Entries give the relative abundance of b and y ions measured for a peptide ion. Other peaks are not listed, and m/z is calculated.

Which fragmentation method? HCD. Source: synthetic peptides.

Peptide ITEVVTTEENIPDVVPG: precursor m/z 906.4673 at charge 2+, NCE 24
[173.09, 999] [y2+]
[272.16, 90] [y3+]
[443.25, 60] [b4+]
[542.32, 60] [b5+]
[583.31, 70] [y6+]
[643.37, 20] [b6+]
[744.41, 20] [b7+]
[873.46, 40] [b8+]
[1002.50, 40] [b9+]
[1116.54, 130] [b10+]
[1229.63, 509] [b11+]
[1441.71, 30] [b13+]
[1540.77, 40] [b14+]
[1639.84, 90] [b15+]

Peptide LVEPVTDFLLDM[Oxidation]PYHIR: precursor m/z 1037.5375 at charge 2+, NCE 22
[175.12, 110] [y1+]
[213.16, 90] [b2+]
[288.20, 70] [y2+]
[342.20, 80] [b3+]
[425.26, 50] [y3+]
[538.32, 40] [b5+]
[639.37, 50] [b6+]
[685.38, 200] [y5+]
[754.40, 120] [b7+]
[768.88, 30] [y12++]
[832.41, 240] [y6+]
[866.94, 999] [y14++]
[901.47, 110] [b8+]
[931.46, 310] [y15++]
[947.44, 160] [y7+]
[1014.55, 100] [b9+]
[1060.52, 170] [y8+]
[1127.63, 60] [b10+]
[1173.61, 80] [y9+]
[1242.66, 140] [b11+]
[1320.68, 90] [y10+]
[1389.70, 60] [b12+]
[1435.70, 60] [y11+]
[1536.75, 60] [y12+]
[1649.81, 30] [b14+]
[1732.87, 50] [y14+]
[1899.96, 30] [b16+]

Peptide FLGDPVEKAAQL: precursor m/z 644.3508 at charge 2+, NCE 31
[132.10, 100] [y1+]
[260.16, 100] [y2+]
[261.16, 969] [b2+]
[318.18, 210] [b3+]
[331.20, 30] [y3+]
[428.25, 360] [y8++]
[433.21, 549] [b4+]
[479.26, 20] [b9++]
[485.76, 30] [y9++]
[514.77, 20] [b10++]
[530.33, 170] [y5+]
[570.82, 30] [y11++]
[578.80, 40] [b11++]
[629.33, 60] [b6+]
[659.37, 190] [y6+]
[758.44, 50] [y7+]
[855.49, 999] [y8+]
[886.47, 10] [b8+]
[957.50, 50] [b9+]
[970.52, 70] [y9+]
[1027.54, 519] [y10+]
[1028.54, 370] [b10+]
[1140.63, 40] [y11+]
[1156.60, 30] [b11+]

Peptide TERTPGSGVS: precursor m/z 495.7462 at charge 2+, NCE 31
[106.05, 80] [y1+]
[205.12, 40] [y2+]
[231.10, 20] [b2+]
[365.18, 20] [b7++]
[387.20, 30] [b3+]
[393.69, 160] [b8++]
[443.22, 30] [b9++]
[488.25, 50] [b4+]
[503.25, 20] [y6+]
[642.32, 40] [b6+]
[729.35, 80] [b7+]
[760.39, 50] [y8+]
[786.37, 999] [b8+]
[885.44, 100] [b9+]

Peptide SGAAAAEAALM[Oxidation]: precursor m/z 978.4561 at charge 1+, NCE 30
[166.05, 450] [y1+]
[279.14, 599] [y2+]
[287.14, 300] [b4+]
[350.17, 190] [y3+]
[358.17, 539] [b5+]
[421.21, 150] [y4+]
[429.21, 559] [b6+]
[558.25, 689] [b7+]
[629.29, 999] [b8+]
[700.33, 659] [b9+]

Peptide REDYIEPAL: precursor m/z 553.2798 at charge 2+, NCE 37
[132.10, 130] [y1+]
[203.14, 110] [y2+]
[286.15, 30] [b2+]
[300.19, 310] [y3+]
[401.18, 370] [b3+]
[564.24, 450] [b4+]
[677.33, 340] [b5+]
[806.37, 999] [b6+]
[903.42, 10] [b7+]
[974.46, 70] [b8+]